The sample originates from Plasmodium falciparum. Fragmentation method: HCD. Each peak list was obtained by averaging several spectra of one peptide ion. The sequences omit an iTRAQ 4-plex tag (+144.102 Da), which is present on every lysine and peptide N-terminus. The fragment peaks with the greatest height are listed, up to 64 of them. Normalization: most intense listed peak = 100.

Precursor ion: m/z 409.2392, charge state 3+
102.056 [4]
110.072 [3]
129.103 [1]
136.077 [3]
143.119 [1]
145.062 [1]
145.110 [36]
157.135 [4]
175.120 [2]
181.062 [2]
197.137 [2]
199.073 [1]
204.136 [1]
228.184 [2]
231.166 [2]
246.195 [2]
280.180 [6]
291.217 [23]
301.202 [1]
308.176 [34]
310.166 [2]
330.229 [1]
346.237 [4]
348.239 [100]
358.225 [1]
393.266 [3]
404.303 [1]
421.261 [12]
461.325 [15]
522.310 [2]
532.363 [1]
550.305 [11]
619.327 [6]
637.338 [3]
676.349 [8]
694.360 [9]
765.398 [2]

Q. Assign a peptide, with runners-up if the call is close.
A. YIESGALGK [very high]

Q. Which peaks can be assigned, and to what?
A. imm. E 102.056; imm. Y 136.077; SG internal 145.062; cleaved tag 145.110; y3++ 231.166; a1 280.180; y1 291.217; b1 308.176; y2-H2O 330.229; y2 348.239; a2 393.266; b2 421.261; y3 461.325; a3 522.310; y4 532.363; b3 550.305; b4-H2O 619.327; b4 637.338; b5-H2O 676.349; b5 694.360; b6 765.398